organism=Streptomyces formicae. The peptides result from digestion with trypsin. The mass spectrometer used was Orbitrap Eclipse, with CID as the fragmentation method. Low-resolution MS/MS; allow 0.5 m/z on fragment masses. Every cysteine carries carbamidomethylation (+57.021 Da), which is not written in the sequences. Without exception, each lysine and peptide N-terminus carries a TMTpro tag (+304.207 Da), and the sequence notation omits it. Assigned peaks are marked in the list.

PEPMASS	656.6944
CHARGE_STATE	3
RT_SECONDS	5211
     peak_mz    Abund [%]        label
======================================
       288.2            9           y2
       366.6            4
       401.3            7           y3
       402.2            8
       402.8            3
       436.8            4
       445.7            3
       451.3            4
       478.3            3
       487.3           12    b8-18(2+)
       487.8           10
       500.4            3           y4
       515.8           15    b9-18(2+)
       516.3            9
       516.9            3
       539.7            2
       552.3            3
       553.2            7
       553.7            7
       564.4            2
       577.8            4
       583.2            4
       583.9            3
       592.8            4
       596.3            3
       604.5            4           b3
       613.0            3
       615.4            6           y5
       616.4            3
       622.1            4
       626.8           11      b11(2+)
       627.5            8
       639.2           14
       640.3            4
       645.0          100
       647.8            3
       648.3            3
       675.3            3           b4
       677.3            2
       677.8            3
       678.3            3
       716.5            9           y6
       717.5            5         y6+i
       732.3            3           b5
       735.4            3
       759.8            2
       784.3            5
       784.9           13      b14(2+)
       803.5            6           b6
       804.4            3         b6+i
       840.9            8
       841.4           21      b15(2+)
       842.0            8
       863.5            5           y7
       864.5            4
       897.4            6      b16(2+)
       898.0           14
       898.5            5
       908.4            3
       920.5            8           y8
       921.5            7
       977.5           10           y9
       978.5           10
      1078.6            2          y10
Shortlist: {"ALDAGASTGGFTDVLLR": 0.99}
PTMs: only the fixed ones
Mass error: -1.8 ppm
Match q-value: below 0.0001
Neutral mass: 1967.061 Da
Residues whose order the peaks leave open: A1-D3